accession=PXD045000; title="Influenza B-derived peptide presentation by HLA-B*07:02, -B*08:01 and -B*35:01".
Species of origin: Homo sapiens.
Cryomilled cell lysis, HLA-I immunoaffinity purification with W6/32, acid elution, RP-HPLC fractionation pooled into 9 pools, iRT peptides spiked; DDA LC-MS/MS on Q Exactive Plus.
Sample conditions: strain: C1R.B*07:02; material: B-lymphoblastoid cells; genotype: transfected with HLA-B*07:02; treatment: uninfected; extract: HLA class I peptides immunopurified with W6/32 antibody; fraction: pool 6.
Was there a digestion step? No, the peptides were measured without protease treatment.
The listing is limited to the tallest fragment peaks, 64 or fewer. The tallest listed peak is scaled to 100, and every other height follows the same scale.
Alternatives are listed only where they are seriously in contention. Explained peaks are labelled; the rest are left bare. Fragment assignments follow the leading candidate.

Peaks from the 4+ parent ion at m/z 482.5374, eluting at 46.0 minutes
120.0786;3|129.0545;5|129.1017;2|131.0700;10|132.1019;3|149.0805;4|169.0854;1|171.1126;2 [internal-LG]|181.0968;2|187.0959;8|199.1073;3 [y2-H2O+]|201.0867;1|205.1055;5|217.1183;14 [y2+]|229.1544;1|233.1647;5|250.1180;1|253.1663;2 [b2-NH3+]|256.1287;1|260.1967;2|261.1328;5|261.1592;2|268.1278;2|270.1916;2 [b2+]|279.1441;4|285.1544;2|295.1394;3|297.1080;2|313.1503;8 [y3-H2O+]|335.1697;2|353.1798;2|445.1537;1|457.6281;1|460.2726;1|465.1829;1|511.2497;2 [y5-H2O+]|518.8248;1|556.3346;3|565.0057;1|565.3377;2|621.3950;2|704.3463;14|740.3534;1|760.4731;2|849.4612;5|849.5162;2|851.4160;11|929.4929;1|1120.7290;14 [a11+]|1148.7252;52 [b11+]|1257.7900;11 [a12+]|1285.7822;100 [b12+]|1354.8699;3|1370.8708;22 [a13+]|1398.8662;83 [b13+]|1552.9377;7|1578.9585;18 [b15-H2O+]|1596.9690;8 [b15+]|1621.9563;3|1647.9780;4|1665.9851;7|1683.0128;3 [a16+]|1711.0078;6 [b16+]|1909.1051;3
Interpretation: LRPALRALGSLHLPTNPT 0.90
PTMs: none
Formula: C86H147N27O23
Theoretical neutral mass: 1926.1163 Da
Error: +2.2 ppm
Share of listed intensity explained: 69%
Backbone bonds with an ion: 6 of 17
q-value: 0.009
Protein: Lysosomal Pro-X carboxypeptidase (PRCP, P42785)
Protein positions: 22-39
Protein's organism: Homo sapiens
Measured neutral mass: 1926.120 Da
Order not fixed by the main ion series: L1-R2, P3-L11, P14-T15, P17-T18